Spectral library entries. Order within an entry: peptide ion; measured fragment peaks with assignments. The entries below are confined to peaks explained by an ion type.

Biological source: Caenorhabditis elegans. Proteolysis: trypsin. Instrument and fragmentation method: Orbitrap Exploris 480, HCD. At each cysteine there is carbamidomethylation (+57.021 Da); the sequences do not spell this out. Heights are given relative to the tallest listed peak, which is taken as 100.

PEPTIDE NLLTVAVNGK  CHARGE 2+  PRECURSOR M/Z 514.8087
* 129.1017 11 [y1-H2O]
* 147.1120 8 [y1]
* 173.1273 10 [internal TV-CO]
* 183.1114 9 [internal TV-H2O]
* 200.1384 100 [a2]
* 201.1224 10 [internal TV]
* 215.1376 5 [internal LT]
* 228.1331 41 [b2]
* 301.1493 6 [y3-NH3]
* 318.1762 23 [y3]
* 341.2164 17 [b3]
* 417.2426 12 [y4]
* 488.2801 22 [y5]
* 587.3478 10 [y6]
* 688.3956 48 [y7]
* 801.4772 41 [y8]
Estimated probability: 99%

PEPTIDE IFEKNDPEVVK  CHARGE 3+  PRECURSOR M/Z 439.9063
* 120.0800 89 [Imm-F]
* 129.1015 100 [y1-H2O]
* 130.0854 42 [y1-NH3]
* 147.1122 85 [y1]
* 233.1626 24 [a2]
* 246.1808 19 [y2]
* 326.1704 18 [internal PEV]
* 345.2498 12 [y3]
* 464.7570 20 [y8++]
* 520.2691 18 [y9-H2O++]
* 571.3417 57 [y5]
* 602.8129 46 [y10++]
* 800.4140 22 [y7]
* 928.5145 14 [y8]
Estimated probability: 99%

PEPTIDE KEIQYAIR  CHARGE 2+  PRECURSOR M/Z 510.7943
* 136.0750 10 [Imm-Y]
* 175.1179 29 [y1]
* 240.1332 29 [b2-H2O]
* 241.1157 13 [b2-NH3]
* 242.1489 5 [internal IQ]
* 258.1439 10 [b2]
* 288.2012 5 [y2]
* 353.2161 5 [b3-H2O]
* 359.2380 10 [y3]
* 371.2271 8 [b3]
* 502.2816 37 [p-NH3++]
* 522.2997 29 [y4]
* 650.3576 54 [y5]
* 763.4403 100 [y6]
* 874.4655 9 [y7-H2O]
* 892.4833 96 [y7]
Estimated probability: 99%

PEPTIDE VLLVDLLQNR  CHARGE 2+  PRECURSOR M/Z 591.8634
* 175.1192 18 [y1]
* 185.1639 75 [a2]
* 213.1579 100 [b2]
* 530.3069 24 [y4]
* 643.3852 28 [y5]
* 758.4060 99 [y6]
* 857.4849 55 [y7]
* 970.5688 81 [y8]
Estimated probability: 99%